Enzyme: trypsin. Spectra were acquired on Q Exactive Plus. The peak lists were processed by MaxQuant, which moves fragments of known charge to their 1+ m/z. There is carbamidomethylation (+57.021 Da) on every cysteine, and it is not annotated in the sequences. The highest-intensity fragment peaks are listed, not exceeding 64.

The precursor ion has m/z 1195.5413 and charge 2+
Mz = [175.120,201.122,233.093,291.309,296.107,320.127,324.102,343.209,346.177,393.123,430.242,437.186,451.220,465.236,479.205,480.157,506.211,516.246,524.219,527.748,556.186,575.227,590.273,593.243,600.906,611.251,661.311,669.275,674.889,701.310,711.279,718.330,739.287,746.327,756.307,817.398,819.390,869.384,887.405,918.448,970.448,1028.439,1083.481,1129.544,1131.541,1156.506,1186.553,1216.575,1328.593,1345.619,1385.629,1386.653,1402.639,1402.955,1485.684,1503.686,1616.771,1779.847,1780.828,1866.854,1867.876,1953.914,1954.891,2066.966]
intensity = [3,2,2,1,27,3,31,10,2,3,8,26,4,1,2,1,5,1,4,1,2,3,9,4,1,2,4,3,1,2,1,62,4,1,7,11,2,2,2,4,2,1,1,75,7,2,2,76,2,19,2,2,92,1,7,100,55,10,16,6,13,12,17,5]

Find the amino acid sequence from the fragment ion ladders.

Taking the precursor at m/z 1195.5413 with its charge of 2+, we get a neutral mass of 2389.068 Da.

y series, read from the C-terminus, beginning at water plus a proton (19.018):
y1 175.120: +156.102 = R
y3 343.209: +168.089 = a gap (could be A + P, in either order)
y4 430.242: +87.033 = S
y5 590.273: +160.031 = C(+57.02)
y6 661.311: +71.038 = A
y7 718.330: +57.019 = G
y8 817.398: +99.068 = V
y9 918.448: +101.050 = T
y11 1129.544: +211.096 = a gap (could be N + P, in either order)
y12 1216.575: +87.031 = S
y13 1345.619: +129.044 = E
y14 1402.639: +57.020 = G
y15 1503.686: +101.047 = T
y16 1616.771: +113.085 = L/I
y17 1779.847: +163.076 = Y
y19 1953.914: +174.067 = possibly S + S
From the last y ion to the intact peptide (MH+): 436.16 = an unassigned stretch

We read the b series from the N-terminus, starting from a proton (1.007):
b2 324.102: +323.095 = a gap (could be C(+57.02) + Y, in either order)
b3 437.186: +113.084 = L/I
b4 524.219: +87.033 = S
b5 611.251: +87.032 = S
b7 887.405: +276.154 = a gap (could be L/I + Y, in either order)

That gives <323.095>LSSYLTGES<211.096>TVGACS<168.089>R; these steps do not settle the rest. Mass does not tell L from I, so L stands for either.

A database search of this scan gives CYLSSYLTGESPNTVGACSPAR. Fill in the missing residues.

323.095: C(cam)Y, 323.094 by calculation
211.096: PN, 211.096 by calculation
168.089: PA, 168.090 by calculation
Total: 2389.068 Da calculated, 2389.068 Da from the precursor.

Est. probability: 99%
Fragment ions: y1 = 175.120, internal-LS = 201.122, a2 = 296.107, b2 = 324.102, y3 = 343.209, y4 = 430.242, b3 = 437.186, internal-YLSS = 451.220, internal-SYLT = 465.236, b4-H2O = 506.211, b4 = 524.219, y5 = 590.273, b5-H2O = 593.243, b5 = 611.251, y6 = 661.311, y7-NH3 = 701.310, y7 = 718.330, b6-H2O = 756.307, y8 = 817.398, b7-H2O = 869.384, b7 = 887.405, y9 = 918.448, y11 = 1129.544, b10-H2O = 1156.506, y12 = 1216.575, y13-NH3 = 1328.593, y13 = 1345.619, y14 = 1402.639, y15-H2O = 1485.684, y15 = 1503.686, y16 = 1616.771, y17 = 1779.847, y18 = 1866.854, y19 = 1953.914